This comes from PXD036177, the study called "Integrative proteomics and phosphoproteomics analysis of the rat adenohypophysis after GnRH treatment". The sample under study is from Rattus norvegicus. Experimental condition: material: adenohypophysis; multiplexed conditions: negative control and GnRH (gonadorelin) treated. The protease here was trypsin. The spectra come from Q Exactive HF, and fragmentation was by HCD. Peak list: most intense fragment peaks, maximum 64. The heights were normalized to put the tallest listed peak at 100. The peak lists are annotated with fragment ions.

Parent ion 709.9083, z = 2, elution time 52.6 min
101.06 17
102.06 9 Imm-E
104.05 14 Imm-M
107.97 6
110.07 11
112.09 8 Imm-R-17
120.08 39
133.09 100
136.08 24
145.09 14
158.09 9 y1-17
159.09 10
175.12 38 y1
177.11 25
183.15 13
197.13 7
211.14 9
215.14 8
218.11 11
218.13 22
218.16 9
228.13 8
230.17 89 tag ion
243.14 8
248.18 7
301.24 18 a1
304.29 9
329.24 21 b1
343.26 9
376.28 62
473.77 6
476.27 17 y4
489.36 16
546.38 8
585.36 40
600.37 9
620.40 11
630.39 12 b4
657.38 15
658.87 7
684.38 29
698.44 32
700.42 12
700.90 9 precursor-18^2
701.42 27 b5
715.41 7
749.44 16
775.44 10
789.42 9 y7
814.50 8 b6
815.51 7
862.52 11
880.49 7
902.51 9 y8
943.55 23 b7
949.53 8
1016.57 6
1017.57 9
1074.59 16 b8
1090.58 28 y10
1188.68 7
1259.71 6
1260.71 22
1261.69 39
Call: [TMT6plex]-VGMLALEMLGR
Probability: 99%
PTMs: a TMT 6/10/11-plex tag on the N-terminus; Calculated mass: 1417.7988 Da; Precursor error: +2.3 ppm; Share of listed intensity explained: 32%; Protein match: Zinc finger, SWIM-type containing 8 (Zswim8, A0A8I6B124); Residues: 1672-1682; Taxon: Rattus norvegicus; Observed mass: 1417.802 Da; Order not shown by the fragments: G2-M3, L9-G10